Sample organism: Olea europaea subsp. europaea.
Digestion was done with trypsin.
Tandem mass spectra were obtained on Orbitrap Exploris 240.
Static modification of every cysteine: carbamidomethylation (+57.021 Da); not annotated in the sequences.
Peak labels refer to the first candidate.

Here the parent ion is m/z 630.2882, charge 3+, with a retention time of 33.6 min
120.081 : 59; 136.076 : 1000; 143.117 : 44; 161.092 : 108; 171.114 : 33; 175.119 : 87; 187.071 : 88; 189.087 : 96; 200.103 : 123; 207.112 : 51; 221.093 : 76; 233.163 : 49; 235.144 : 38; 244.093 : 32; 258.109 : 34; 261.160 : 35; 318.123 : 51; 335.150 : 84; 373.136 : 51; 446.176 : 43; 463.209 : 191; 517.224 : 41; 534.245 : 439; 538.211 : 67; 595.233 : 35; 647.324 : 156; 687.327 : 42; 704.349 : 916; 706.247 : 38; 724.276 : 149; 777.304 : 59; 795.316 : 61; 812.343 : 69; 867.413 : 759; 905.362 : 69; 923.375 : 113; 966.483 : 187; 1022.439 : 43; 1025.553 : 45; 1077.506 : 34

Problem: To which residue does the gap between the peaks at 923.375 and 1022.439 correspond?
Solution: That is a gap of 99.064, so it matches valine (V) (residue mass 99.068).

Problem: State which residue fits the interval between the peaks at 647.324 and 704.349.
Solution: Gap 57.025: glycine (G), residue mass 57.021.

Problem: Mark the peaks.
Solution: 175.119 y1 +R | 335.150 y2 +C | 463.209 y3 +Q | 534.245 y4 +A | 647.324 y5 +L | 704.349 y6 +G | 867.413 y7 +Y | 966.483 y8 +V | 189.087 b2 +TS | 538.211 b5 +YGE | 595.233 b6 +G | 724.276 b7 +E | 795.316 b8 +A | 923.375 b9 +Q | 1022.439 b10 +V | 318.123 y2-NH3 | 446.176 y3-NH3 | 517.224 y4-NH3 | 687.327 y6-NH3 | 1077.506 y9-NH3 | 777.304 b8-H2O | 905.362 b9-H2O | 161.092 a2 | 143.117 internal-GL-CO | 171.114 internal-GL | 187.071 internal-GE | 200.103 internal-AQ | 221.093 internal-YG | 244.093 internal-GEG | 258.109 internal-GEA | 373.136 internal-GEGE | 136.076 immonium Y

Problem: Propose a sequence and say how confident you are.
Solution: TSYGEGEAQVYGLAQCR, almost certain, 99%

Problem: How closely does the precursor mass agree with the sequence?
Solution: Theoretical m/z 630.2880; mass error +0.3 ppm.

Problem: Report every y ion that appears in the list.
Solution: y1, y2, y3, y4, y5, y6, y7 and y8.

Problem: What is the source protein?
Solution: Gnk2-homologous domain-containing protein (OLEA9_A061082, A0A8S0PDB5), residues 62 to 78.

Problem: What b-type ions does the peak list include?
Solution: b2, b5, b6, b7, b8, b9 and b10.